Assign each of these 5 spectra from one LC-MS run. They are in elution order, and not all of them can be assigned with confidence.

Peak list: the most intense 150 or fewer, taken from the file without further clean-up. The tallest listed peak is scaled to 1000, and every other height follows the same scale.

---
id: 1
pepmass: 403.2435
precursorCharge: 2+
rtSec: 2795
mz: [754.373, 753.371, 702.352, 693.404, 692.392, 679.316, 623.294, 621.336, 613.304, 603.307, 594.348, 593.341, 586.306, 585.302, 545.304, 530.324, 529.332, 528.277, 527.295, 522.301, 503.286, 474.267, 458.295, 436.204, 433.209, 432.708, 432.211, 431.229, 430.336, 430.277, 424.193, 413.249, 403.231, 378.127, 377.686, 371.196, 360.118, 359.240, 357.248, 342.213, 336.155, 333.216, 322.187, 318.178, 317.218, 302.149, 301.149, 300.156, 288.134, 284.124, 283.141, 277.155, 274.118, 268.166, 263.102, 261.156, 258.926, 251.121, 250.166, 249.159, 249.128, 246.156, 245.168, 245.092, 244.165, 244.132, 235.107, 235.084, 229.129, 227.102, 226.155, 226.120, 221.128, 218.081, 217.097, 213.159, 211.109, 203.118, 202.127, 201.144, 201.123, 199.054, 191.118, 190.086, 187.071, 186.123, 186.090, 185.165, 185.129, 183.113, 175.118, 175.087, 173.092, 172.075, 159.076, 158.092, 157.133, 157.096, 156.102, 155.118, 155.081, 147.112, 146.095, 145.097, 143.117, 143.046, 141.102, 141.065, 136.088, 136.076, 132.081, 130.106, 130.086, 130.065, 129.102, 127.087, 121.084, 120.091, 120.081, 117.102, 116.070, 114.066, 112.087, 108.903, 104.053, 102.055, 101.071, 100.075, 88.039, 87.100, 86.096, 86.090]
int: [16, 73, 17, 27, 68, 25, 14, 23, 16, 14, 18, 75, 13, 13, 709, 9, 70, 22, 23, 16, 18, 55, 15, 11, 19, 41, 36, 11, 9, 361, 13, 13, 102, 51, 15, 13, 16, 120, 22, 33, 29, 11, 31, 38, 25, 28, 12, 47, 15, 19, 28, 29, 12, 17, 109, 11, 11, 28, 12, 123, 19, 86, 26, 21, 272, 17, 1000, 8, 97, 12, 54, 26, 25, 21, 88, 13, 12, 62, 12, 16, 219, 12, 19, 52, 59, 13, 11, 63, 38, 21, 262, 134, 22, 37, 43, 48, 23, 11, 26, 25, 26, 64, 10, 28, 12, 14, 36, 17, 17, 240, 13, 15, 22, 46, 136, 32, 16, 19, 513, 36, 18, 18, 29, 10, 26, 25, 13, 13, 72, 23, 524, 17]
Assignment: LYATLPK
Probability: 0.95
Error: -2.6 ppm | Precursor neutral mass: 804.472 Da | Residues the ladder does not order: none
Fragment assignments: 86.096 Imm-L/I; 87.100 Imm-L/I isotope; 129.102 y1-H2O; 130.086 y1-NH3; 130.106 y1-H2O isotope; 136.076 Imm-Y; 147.112 y1; 226.155 y2-H2O; 244.165 y2; 245.168 y2 isotope; 249.159 a2; 277.155 b2; 357.248 y3; 431.229 b4-H2O; 458.295 y4; 529.332 y5; 692.392 y6

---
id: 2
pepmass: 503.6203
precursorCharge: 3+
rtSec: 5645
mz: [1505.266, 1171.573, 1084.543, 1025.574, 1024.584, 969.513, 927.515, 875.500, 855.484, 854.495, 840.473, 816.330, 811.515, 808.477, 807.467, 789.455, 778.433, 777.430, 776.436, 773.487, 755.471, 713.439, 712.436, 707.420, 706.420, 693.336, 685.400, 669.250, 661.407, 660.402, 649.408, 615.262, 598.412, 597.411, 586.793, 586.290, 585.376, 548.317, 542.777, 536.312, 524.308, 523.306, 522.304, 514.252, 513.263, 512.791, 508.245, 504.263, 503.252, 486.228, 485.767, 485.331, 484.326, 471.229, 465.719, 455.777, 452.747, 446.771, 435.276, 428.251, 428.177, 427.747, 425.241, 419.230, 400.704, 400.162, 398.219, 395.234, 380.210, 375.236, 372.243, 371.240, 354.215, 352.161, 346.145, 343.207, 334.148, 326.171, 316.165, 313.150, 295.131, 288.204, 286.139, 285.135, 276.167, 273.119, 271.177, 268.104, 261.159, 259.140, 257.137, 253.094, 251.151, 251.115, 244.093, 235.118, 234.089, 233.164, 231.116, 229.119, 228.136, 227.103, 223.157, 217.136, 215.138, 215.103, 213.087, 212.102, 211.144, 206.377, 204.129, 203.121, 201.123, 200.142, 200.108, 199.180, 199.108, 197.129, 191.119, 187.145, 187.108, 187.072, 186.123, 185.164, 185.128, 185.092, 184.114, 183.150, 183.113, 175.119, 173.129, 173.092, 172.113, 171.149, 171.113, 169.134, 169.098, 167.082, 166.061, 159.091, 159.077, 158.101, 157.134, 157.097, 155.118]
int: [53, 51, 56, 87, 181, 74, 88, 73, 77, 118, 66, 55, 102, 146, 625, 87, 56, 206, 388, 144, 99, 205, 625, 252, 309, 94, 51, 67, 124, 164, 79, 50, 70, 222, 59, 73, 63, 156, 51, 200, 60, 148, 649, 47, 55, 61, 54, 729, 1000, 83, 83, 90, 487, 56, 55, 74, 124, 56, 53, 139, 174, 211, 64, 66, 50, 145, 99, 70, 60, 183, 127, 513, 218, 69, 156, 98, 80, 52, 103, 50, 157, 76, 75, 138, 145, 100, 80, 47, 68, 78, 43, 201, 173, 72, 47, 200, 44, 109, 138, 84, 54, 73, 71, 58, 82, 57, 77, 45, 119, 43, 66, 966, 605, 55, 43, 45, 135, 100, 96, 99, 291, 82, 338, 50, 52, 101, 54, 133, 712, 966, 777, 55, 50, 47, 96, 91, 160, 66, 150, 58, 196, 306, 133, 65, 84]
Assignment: no reliable match
Precursor neutral mass: 1507.839 Da

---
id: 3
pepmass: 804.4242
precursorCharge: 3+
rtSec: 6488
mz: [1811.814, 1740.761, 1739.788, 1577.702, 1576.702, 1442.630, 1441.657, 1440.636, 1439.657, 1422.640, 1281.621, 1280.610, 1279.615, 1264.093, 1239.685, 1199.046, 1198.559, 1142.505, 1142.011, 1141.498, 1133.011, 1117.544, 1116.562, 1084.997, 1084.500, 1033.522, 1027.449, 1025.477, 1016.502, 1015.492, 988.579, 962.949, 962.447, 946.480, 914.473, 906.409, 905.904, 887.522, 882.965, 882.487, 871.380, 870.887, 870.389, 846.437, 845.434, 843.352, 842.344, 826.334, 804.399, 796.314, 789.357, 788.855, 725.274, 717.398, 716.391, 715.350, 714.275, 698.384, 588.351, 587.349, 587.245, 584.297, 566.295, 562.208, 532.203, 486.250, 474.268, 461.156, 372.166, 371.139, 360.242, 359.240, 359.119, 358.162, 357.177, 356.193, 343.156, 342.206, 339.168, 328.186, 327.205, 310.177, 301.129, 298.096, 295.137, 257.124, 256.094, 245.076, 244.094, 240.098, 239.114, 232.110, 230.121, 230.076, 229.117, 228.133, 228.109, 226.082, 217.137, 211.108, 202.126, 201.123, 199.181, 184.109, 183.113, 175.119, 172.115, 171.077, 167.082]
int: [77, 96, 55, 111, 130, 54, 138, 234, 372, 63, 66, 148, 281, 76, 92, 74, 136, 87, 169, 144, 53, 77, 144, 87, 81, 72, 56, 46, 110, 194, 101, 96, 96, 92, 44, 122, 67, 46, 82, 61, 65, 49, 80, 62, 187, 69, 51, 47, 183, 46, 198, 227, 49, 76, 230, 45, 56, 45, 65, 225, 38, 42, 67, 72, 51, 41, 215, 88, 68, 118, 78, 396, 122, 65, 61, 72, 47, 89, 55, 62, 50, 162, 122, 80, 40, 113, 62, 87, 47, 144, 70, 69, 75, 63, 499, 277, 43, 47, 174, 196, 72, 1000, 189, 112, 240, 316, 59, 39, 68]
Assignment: LLDEIGM(+15.99)LDGVNHTQTSIVLAR
Probability: 0.85
Error: -0.8 ppm | Precursor neutral mass: 2410.251 Da | Residues the ladder does not order: L1-D3, E4-I5, G6-D9, G10-V11, N12-H13, Q15-V19, L20-A21
Fragment assignments: 175.119 y1; 199.181 a2; 342.206 b3; 359.240 y3; 360.242 y3 isotope; 698.384 y13++; 887.522 y8; 914.473 y17++; 988.579 y9; 1239.685 y11

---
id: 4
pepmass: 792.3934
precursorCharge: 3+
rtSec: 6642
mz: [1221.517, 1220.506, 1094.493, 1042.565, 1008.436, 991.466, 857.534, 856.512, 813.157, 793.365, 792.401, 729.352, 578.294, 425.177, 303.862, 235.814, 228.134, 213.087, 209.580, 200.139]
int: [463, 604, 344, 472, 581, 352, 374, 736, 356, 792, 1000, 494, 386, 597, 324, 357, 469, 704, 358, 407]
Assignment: SEHAPEIEDPDIDAPEVASILK
Probability: 0.60
Precursor neutral mass: 2374.158 Da
Fragment assignments: 425.177 b4; 856.512 y8; 1008.436 b9; 1042.565 y10; 1220.506 b11; 1221.517 b11 isotope

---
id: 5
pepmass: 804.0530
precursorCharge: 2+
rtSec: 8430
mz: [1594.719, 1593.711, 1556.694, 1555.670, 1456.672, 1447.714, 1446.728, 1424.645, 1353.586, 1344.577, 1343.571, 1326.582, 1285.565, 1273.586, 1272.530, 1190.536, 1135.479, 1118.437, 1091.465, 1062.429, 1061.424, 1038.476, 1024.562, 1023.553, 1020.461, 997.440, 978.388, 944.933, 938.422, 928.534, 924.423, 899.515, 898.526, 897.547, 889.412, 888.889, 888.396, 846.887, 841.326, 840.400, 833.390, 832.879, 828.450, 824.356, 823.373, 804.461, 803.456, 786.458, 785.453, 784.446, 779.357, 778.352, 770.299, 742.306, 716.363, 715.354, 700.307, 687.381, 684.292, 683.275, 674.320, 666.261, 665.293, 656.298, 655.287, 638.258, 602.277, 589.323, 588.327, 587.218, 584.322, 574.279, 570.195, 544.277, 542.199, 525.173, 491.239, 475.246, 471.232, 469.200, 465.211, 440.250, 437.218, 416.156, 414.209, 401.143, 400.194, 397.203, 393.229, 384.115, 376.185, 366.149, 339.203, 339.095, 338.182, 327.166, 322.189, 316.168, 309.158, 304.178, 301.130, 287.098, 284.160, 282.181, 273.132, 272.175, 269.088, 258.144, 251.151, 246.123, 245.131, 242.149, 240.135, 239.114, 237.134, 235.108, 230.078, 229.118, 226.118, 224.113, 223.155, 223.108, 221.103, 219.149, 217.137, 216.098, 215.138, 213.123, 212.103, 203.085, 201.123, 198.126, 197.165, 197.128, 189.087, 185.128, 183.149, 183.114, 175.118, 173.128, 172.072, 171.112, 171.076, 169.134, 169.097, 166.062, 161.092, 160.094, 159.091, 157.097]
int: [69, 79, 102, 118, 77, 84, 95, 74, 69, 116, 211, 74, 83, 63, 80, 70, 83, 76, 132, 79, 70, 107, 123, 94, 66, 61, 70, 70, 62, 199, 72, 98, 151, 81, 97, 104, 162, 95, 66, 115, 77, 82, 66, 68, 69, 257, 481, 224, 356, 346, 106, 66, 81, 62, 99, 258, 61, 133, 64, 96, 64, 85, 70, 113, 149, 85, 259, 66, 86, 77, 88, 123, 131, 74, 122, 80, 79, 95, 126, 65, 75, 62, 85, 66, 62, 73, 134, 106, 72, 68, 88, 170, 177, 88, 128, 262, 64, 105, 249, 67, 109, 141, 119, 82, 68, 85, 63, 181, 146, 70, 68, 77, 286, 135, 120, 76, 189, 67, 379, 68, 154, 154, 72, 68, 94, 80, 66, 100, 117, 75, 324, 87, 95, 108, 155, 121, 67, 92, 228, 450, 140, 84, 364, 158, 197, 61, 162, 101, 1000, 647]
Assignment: no confident match
Precursor neutral mass: 1606.091 Da

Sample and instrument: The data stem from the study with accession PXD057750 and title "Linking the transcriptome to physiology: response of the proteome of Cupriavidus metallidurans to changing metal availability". The sample material stems from Cupriavidus metallidurans CH34. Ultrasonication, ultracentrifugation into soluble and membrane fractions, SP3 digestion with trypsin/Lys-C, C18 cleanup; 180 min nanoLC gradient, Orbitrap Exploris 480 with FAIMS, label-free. Conditions of this sample: medium: Tris-buffered mineral salt medium with sodium gluconate. Protease for the digest: trypsin. Spectra from Orbitrap Exploris 480, fragmentation method HCD.